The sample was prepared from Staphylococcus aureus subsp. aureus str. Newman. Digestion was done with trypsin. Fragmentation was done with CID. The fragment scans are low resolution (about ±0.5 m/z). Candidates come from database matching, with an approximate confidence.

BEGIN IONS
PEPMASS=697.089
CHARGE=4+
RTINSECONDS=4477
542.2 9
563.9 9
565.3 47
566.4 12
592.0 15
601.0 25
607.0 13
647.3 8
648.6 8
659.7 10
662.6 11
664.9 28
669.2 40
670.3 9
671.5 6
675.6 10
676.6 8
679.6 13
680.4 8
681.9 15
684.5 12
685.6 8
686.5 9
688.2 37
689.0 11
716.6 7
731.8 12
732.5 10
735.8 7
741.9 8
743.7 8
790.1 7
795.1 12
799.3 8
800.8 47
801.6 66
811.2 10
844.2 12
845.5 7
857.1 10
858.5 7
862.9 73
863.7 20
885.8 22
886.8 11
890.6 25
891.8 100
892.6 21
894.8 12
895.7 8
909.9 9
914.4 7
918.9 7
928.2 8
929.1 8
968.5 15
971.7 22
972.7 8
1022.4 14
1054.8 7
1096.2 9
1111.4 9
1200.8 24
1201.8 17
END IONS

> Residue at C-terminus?
Lysine, written K.

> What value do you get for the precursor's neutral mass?
Using (m/z − 1.00728) × 4, the mass is 2784.327 Da.

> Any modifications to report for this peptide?
Yes, as follows: carbamidomethylation on C17.

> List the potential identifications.
ISGKPLFTSEEKFHSEC[Carbamidomethyl]GWPSFSK, probability 0.99

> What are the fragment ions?
y(5): 565.3
y(8): 968.5
y(15)++: 928.2
y(16)++: 971.7
y(17)+++: 681.9
y(20)++: 1200.8
y(20)+++: 800.8
y(23)+++: 891.8
b(14)++: 801.6
y(13)-H2O++: 790.1
y(15)-H2O++: 918.9
y(5) iso1: 566.4

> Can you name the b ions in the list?
b14.

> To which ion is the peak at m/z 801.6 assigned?
The signal at m/z 801.6 is annotated b(14)++: the first 14 residues (ISGKPLFTSEEKFH), charge 2+.

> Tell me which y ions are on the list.
y5, y8, y15, y16, y17, y20 and y23.